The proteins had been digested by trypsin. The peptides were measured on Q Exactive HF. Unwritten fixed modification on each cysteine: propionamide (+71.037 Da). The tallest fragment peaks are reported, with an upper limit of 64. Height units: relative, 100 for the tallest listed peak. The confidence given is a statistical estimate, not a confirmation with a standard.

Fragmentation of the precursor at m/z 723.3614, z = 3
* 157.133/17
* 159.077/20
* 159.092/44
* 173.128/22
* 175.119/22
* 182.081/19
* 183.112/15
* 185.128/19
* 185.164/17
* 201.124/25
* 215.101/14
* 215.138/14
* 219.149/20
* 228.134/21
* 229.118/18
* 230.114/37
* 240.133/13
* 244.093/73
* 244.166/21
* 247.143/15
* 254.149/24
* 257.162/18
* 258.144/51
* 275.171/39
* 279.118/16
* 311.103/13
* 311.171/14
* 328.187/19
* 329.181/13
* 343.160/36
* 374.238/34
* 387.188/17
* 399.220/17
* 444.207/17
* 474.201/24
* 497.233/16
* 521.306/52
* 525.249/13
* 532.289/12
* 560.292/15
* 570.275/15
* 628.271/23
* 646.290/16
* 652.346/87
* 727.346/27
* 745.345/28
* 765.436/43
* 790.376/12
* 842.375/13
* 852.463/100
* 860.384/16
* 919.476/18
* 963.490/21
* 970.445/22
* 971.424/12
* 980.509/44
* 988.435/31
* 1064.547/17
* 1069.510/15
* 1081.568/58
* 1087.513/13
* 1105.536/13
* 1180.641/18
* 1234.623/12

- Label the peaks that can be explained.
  [(159.077, "b2"), (173.128, "internal VT-CO"), (183.112, "internal VT-H2O"), (201.124, "internal VT"), (215.101, "internal VD"), (215.138, "internal TL"), (219.149, "internal FV-CO"), (228.134, "internal QV"), (229.118, "internal LD"), (230.114, "internal TQ"), (244.093, "internal DQ"), (244.166, "a3"), (247.143, "internal FV"), (254.149, "b3-H2O"), (257.162, "y2-H2O"), (258.144, "y2-NH3"), (275.171, "y2"), (279.118, "internal MF"), (311.171, "internal QVT-H2O"), (329.181, "internal QVT"), (343.160, "internal VDQ"), (374.238, "y3"), (387.188, "b4"), (444.207, "internal DQVT"), (474.201, "internal DQMV"), (497.233, "b5-H2O"), (521.306, "y4"), (532.289, "y9-H2O 2+"), (628.271, "b6-H2O"), (646.290, "b6"), (652.346, "y5"), (727.346, "b7-H2O"), (745.345, "b7"), (765.436, "y6"), (842.375, "b8-H2O"), (852.463, "y7"), (860.384, "b8"), (963.490, "y8-NH3"), (970.445, "b9-H2O"), (971.424, "b9-NH3"), (980.509, "y8"), (988.435, "b9"), (1064.547, "y9-NH3"), (1069.510, "b10-H2O"), (1081.568, "y9"), (1087.513, "b10"), (1180.641, "y10")]

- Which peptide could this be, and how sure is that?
  GTLDQMVDQVTQSIMFVQK
Confidence: 0.99

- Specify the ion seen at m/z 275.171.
  The peak at m/z 275.171 comes from y2, that is, the last 2 residues (QK), charge 1+.

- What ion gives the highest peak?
  The identity of the m/z 852.463 peak is y7: the last 7 residues (SIMFVQK), charge 1+.

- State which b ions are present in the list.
  b2, b4, b6, b7, b8, b9 and b10.